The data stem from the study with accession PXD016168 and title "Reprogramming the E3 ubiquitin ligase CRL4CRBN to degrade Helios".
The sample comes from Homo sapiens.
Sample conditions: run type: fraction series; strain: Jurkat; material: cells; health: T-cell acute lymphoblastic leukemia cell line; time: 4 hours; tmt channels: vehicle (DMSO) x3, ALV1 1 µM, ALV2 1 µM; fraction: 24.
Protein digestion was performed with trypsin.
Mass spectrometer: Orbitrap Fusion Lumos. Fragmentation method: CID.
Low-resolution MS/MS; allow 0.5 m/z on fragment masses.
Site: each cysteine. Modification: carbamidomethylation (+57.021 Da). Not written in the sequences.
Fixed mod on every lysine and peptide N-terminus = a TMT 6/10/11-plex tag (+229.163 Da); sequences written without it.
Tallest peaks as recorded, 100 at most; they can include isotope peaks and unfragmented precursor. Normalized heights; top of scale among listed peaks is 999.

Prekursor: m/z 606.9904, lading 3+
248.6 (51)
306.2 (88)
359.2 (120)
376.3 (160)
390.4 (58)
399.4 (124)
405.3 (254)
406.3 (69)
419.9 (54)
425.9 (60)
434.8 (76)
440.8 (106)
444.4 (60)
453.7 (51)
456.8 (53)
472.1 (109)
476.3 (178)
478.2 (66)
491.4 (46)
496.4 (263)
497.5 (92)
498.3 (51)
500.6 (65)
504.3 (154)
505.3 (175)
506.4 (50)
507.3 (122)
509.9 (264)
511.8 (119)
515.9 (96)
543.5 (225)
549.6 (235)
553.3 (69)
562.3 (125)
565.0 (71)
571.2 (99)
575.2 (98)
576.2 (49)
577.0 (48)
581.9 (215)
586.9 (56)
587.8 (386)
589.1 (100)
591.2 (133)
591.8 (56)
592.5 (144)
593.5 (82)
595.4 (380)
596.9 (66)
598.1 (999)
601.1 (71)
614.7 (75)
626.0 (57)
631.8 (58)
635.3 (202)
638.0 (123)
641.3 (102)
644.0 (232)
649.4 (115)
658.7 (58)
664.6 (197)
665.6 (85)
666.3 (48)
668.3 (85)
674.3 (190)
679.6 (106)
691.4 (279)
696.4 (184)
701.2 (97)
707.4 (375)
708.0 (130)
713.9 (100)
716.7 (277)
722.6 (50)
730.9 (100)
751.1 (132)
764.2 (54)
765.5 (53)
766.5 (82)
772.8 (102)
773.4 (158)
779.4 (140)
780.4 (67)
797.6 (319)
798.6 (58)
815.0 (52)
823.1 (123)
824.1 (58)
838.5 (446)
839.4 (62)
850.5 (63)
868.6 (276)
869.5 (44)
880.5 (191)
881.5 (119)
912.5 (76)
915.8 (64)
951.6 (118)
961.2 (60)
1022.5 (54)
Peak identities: y3 +AIR at 359.2, y4 +H at 496.4, y6 +SL at 696.4, y7 +T at 797.6, y7^2 at 399.4, y8 +A at 868.6, y8^2 at 434.8, y9^2 +L at 491.4, y10^2 +F at 565.0, b5 at 691.4, b6 +F at 838.5, b7 +L at 951.6, b7^2 at 476.3, b8 +A at 1022.5, b8^2 at 511.8, b9^2 +T at 562.3, b12^2 +SLH at 730.9, b13^2 +A at 766.5, b14^2 +I at 823.1, y8-H2O at 850.5, y4+i at 497.5, y7+i at 798.6, b6+i at 839.4, y8+i at 869.5
Top candidate: SDGSDFLATSLHAIR
Assignment confidence: confident
Modifications: only the fixed ones; Intensity explained: 26%; Cleavages seen: 9 of 14; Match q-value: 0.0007